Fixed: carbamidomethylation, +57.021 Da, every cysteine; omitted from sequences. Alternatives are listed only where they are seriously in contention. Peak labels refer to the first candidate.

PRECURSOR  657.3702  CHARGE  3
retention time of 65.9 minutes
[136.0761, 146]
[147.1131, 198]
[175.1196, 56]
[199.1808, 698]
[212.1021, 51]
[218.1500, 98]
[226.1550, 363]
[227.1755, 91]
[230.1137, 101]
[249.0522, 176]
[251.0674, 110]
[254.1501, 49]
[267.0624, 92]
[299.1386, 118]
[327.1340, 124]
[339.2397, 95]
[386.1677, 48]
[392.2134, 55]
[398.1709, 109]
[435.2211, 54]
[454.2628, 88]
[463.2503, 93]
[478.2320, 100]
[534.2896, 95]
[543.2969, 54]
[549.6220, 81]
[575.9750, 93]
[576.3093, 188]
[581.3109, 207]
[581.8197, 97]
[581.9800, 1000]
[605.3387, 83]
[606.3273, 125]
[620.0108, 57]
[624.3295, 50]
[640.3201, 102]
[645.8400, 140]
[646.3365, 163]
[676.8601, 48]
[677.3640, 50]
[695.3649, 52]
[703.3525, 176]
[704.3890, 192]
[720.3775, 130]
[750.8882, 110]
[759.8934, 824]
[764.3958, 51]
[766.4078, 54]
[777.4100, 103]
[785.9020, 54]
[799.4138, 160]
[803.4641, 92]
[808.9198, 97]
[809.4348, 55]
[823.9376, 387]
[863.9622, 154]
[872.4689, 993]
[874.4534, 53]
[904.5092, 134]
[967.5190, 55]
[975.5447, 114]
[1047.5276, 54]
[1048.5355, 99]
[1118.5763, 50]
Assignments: 147.1131 y1, 199.1808 a2, 218.1500 y2, 226.1550 int(PK), 227.1755 b2, 339.2397 int(LPK), 392.2134 y4, 454.2628 int(PKLD), 463.2503 y5, 581.3109 y11^2, 581.9800 y16^3, 645.8400 y12^2, 646.3365 y12^2 M+1, 703.3525 y13^2, 750.8882 y14-H2O^2, 759.8934 y14^2, 777.4100 y8, 823.9376 y15^2, 863.9622 y16-NH3^2, 872.4689 y16^2, 1048.5355 y10
Best candidate: LLPKLDELRDEGKASSAK - 99%
Mods: none; Formula: C85H148N24O29; Calculated mass: 1969.0844 Da; Error: +2.2 ppm; Share of listed intensity explained: 61%; Protein: Albumin (ALB, P02768); Protein positions: 202-219; Taxon: Homo sapiens; Stretches of unproven order: R9-D10, E11-K13

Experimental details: Material from Homo sapiens was analysed. Experimental condition: material: colon mucosa biopsy; clinical group: rheumatoid arthritis, gastrointestinal healthy; method: label-free LC-MS/MS, Q Exactive Plus, positive DDA. Fragmentation technique: HCD.